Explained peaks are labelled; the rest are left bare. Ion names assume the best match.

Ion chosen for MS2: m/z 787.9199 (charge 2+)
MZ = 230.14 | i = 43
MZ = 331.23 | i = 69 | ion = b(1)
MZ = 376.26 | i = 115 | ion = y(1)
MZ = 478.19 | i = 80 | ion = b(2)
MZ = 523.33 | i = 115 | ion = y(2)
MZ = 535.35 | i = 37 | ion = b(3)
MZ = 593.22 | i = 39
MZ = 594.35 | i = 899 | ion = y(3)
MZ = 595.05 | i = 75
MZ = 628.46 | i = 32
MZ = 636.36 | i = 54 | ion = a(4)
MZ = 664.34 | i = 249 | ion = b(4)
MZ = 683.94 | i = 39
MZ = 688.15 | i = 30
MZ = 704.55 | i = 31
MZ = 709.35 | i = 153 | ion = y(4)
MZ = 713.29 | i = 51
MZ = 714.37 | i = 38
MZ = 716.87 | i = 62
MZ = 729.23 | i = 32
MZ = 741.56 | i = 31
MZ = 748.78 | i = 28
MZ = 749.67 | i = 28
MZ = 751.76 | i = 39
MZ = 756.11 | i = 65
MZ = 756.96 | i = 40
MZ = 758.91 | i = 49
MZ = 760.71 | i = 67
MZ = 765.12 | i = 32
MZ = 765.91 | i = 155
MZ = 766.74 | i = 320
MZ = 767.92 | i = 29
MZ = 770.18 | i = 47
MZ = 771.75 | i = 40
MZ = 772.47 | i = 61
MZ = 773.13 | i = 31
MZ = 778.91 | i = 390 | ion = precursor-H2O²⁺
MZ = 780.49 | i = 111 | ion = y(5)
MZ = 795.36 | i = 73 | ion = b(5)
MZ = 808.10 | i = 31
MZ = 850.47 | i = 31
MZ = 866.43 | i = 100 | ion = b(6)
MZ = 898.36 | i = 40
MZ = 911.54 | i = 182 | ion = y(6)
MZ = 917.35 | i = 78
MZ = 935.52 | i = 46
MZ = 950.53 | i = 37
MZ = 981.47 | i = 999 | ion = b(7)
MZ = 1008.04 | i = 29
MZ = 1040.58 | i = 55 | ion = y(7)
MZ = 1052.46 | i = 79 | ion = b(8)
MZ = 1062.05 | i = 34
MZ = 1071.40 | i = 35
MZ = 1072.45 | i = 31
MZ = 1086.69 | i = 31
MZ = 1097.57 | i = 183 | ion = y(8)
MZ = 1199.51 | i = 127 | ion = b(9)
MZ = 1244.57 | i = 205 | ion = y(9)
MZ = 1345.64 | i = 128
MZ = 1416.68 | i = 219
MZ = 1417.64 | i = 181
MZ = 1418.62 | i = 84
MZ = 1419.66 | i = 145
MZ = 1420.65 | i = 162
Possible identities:
  [+229.1629]-TFGEMADAFK[+229.1629] 99%
Modifications: a TMT 6/10/11-plex tag on the N-terminus and a TMT 6/10/11-plex tag on K10; Chemical formula: C66[13C]8H113N13[15N]2O20S; Calculated monoisotopic mass: 1573.8216 Da; Error: +2.3 ppm; Bond coverage: 9 of 9; Source protein: Lysine-specific demethylase 5B (KDM5B, Q9UGL1); Residues: 381-390; Organism: Homo sapiens; Precursor neutral mass: 1573.825 Da; Order taken from the database: none

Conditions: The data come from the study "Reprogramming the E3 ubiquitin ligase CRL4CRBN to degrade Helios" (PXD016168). Organism(s): Homo sapiens. Experimental condition: run type: fraction series; strain: Jurkat; material: cells; health: T-cell acute lymphoblastic leukemia cell line; time: 4 hours; tmt channels: vehicle (DMSO) x3, ALV1 1 µM, ALV2 1 µM; fraction: 3. The protease here was trypsin. Acquisition: CID on Orbitrap Fusion Lumos. Expect fragment mass errors of up to 0.5 m/z.